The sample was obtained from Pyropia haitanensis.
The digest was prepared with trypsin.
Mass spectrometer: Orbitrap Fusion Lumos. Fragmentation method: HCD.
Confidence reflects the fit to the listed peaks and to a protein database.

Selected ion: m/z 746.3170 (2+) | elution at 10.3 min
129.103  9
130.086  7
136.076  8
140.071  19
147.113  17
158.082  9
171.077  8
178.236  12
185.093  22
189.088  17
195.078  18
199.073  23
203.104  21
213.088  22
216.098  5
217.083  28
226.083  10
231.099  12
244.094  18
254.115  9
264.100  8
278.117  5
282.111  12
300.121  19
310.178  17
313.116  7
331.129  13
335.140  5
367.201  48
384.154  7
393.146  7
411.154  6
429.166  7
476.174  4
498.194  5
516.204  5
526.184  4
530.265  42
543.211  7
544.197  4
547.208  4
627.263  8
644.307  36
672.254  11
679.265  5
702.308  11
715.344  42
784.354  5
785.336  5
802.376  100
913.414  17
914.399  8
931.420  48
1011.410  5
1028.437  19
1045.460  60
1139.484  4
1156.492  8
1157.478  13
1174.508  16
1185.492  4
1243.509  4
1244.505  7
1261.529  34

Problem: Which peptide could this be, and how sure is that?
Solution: ETSENESANYGYK [confident, 99%]

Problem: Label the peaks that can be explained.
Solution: 129.103: y1-18; 130.086: y1-17; 136.076: immonium Y; 147.113: y1; 171.077: internal-TS-18; 189.088: internal-TS; 199.073: internal-SE-18; 203.104: a2; 213.088: b2-18; 216.098: internal-EN-28; 217.083: internal-SE; 226.083: internal-EN-18; 231.099: b2; 244.094: internal-EN; 278.117: internal-NY; 300.121: b3-18; 310.178: y2; 313.116: internal-SEN-18; 331.129: internal-SEN; 367.201: y3; 429.166: b4-18; 530.265: y4; 543.211: b5-18; 544.197: b5-17; 644.307: y5; 672.254: b6-18; 715.344: y6; 802.376: y7; 913.414: y8-18; 914.399: y8-17; 931.420: y8; 1028.437: y9-17; 1045.460: y9; 1156.492: y10-18; 1157.478: y10-17; 1174.508: y10; 1244.505: y11-17; 1261.529: y11

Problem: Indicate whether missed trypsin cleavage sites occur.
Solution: No, none.